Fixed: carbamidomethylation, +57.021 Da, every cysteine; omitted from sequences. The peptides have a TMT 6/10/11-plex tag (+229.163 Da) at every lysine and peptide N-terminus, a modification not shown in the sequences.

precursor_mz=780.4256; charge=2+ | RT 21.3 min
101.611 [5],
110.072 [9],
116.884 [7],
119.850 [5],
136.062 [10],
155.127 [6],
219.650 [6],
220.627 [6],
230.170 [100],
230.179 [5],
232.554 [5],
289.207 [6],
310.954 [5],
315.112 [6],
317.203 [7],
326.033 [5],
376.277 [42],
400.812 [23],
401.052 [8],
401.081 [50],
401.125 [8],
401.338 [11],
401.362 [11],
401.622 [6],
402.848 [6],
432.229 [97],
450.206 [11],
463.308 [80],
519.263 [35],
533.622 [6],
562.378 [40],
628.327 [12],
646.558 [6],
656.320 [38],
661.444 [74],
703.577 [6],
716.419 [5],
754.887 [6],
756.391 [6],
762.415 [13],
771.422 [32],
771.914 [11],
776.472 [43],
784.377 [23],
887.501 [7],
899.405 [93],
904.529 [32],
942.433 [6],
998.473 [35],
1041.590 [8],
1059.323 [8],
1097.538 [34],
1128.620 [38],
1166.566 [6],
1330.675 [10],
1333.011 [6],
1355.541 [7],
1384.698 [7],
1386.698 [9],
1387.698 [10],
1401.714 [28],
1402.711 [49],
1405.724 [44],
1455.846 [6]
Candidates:
* SDSHQDVVSK, 0.99
Molecular formula: C60[13C]8H112N16[15N]2O23
Calculated mass: 1558.8357 Da
Precursor error: +0.6 ppm
Matched intensity: 68%
Fragment annotation: 230.170 [intact tag], 432.229 [b2], 899.405 [b6], 463.308 [y2], 661.444 [y4], 776.472 [y5], 376.277 [y1], 562.378 [y3], 656.320 [b4], 1128.620 [y8], 998.473 [b7], 519.263 [b3], 1097.538 [b8], 771.422 [parent-H2O(2+)], 904.529 [y6], 784.377 [b5], 628.327 [a4], 771.914 [parent-NH3(2+)], 450.206 [b6(2+)], 110.072 [H immonium], 1041.590 [y7], 317.203 [b1], 887.501 [y6-NH3], 1166.566 [b9-H2O], 289.207 [a1]

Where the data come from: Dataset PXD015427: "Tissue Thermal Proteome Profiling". Derived from Rattus norvegicus. The proteins underwent trypsin digestion. Spectra from Q Exactive, fragmentation method HCD.